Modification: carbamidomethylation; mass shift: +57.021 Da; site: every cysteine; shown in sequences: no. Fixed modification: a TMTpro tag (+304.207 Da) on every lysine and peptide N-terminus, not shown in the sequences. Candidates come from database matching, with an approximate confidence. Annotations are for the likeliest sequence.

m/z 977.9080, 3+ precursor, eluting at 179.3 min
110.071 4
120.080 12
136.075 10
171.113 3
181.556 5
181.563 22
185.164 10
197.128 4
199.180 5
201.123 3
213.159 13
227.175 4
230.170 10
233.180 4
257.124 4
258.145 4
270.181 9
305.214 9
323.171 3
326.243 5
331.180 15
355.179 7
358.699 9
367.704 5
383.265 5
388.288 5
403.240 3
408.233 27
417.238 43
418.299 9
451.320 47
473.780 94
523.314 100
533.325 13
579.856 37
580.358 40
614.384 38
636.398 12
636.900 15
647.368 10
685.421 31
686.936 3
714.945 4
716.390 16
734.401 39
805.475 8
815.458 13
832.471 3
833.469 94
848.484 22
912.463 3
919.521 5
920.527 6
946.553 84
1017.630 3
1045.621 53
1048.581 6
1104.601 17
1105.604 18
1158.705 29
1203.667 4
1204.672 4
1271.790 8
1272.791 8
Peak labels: 833.47 b5; 946.55 b6; 1045.62 b7; 451.32 y1; 734.40 b4; 614.38 y2; 685.42 y3; 1158.71 b8; 848.48 y4; 1105.60 y8 isotope; 1104.60 y8; 716.39 b4-H2O; 213.16 VL internal; 815.46 b5-H2O; 533.33 b2; 647.37 b3; 136.08 imm. Y; 185.16 VL-CO internal; 418.30 b1; 270.18 IVG internal; 305.21 whole tag; 1272.79 b9 isotope; 805.48 a5; 1271.79 b9; 326.24 LVL internal; 199.18 LI-CO internal; 919.52 y5; 383.27 LIVG internal; 1204.67 y9 isotope; 227.18 LI internal; 257.12 GAGA internal; 1203.67 y9; 258.15 GLS internal; 201.12 LS internal; 171.11 GL internal; 1017.63 a7
Best hit: IDNSVLVLIVGLSTVGAGAYAYK
Certainty: confident, 99%
Elemental formula: C123[13C]14H225N27[15N]4O38 | Monoisotopic mass: 2930.6978 Da | Mass error: +1.5 ppm | Share of listed intensity explained: 57% | Bonds covered: 16 of 22 | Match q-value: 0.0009 | Protein match: Apoptosis-inducing factor 1, mitochondrial (AIFM1, O95831) | Protein positions: 64-86 | Measured neutral mass: 2930.702 Da | Order taken from the database: V10-T14, G16-G18

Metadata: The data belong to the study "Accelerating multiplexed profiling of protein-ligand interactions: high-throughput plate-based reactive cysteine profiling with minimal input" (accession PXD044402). The sample was sourced from Homo sapiens. HEK293T lysate (10–20 µg) treated with compounds (50 µM, 1 h), DBIA probe labelling, SP3 one-pot digestion (Lys-C/trypsin), TMT 18-plex labelling, streptavidin enrichment of probe-labelled cysteine peptides, fractionation, Orbitrap Eclipse LC-MS/MS. Experimental condition: strain: HEK293T; material: cell lysate; extract: DBIA-labelled cysteine peptides, streptavidin enrichment. Proteins were proteolysed with trypsin. The spectra come from Orbitrap Eclipse, and fragmentation was by HCD.